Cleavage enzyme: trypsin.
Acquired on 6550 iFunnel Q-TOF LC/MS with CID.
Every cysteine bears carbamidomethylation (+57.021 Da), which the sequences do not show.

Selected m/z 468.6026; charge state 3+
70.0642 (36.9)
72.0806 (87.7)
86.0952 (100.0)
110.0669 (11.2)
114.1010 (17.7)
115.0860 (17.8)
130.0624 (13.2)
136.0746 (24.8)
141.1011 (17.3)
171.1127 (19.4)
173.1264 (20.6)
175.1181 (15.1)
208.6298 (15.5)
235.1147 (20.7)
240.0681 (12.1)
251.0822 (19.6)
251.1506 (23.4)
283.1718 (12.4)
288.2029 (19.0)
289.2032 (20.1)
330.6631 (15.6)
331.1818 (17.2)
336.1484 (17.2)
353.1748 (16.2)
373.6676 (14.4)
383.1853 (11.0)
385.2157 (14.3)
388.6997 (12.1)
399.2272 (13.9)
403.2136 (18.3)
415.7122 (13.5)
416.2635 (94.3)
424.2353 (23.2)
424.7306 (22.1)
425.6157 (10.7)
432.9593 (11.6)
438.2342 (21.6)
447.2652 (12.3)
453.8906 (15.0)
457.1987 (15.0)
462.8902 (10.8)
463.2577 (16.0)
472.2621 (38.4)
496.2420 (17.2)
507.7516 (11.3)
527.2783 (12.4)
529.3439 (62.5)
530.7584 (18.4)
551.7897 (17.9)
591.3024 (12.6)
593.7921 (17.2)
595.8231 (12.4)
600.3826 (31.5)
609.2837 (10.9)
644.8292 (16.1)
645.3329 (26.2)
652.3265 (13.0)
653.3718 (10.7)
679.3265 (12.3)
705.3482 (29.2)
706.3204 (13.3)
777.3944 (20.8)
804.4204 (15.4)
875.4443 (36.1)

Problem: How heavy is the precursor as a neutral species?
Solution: Computed: 1402.786 Da. Method: (m/z − 1.00728) × 3.

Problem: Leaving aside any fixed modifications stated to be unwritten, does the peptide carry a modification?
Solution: No modification to report.

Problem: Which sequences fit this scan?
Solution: VPHIGWNALQIR
How sure: 0.99

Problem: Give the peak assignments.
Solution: 86.10 [imm. L/I] | 416.26 [y3] | 72.08 [imm. V] | 529.34 [y4] | 70.06 [imm. P] | 875.44 [b8] | 600.38 [y5] | 705.35 [internal-PHIGWN] | 251.15 [internal-HI] | 438.23 [b8++] | 171.11 [internal-IG] | 288.20 [y2] | 804.42 [b7] | 175.12 [y1] | 399.23 [y3-NH3] | 591.30 [internal-PHIGW] | 595.82 [y10-NH3++] | 447.27 [b4]

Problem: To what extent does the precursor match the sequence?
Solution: By calculation the m/z is 468.6017, which means an error of +1.9 ppm.